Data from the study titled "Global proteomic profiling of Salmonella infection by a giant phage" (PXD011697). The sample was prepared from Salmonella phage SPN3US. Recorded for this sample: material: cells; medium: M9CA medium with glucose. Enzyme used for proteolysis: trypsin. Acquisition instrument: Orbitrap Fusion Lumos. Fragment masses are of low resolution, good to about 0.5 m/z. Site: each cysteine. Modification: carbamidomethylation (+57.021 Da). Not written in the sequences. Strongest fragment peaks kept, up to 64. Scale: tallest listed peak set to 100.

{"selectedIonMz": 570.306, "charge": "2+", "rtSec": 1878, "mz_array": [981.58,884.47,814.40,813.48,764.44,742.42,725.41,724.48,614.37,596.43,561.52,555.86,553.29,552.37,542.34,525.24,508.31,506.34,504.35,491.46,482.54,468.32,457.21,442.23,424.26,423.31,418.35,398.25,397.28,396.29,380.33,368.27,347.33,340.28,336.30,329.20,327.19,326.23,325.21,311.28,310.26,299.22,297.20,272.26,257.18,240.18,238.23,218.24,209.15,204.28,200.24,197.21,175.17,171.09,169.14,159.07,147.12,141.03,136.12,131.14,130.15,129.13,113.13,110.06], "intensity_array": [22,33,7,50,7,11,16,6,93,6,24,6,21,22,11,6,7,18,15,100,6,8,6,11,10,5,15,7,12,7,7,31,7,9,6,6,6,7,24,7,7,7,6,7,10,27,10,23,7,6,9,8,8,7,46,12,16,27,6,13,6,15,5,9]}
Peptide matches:
1) GTPAAQPVAEAK	99%
Formula: C49H82N14O17 | Theoretical neutral mass: 1138.5982 Da | Share of listed intensity explained: 56% | Bonds covered: 9 of 11 | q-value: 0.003 | Measured neutral mass: 1138.597 Da | Order not shown by the fragments: G1-T2, P7-V8
Peak labels:
- 147.12: y(1)
- 218.24: y(2)
- 347.33: y(3)
- 418.35: y(4)
- 614.37: y(6)
- 742.42: y(7)
- 813.48: y(8)
- 884.47: y(9)
- 981.58: y(10)
- 491.46: y(10)++
- 159.07: b(2)
- 327.19: b(4)
- 129.13: y(1)-H2O
- 200.24: y(2)-H2O
- 329.20: y(3)-H2O
- 596.43: y(6)-H2O
- 724.48: y(7)-H2O
- 725.41: y(7)-NH3
- 141.03: b(2)-H2O
- 238.23: b(3)-H2O
- 380.33: b(5)-H2O
- 508.31: b(6)-H2O
- 131.14: a(2)
- 299.22: a(4)
- 561.52: precursor-H2O++
- 814.40: y(8) iso1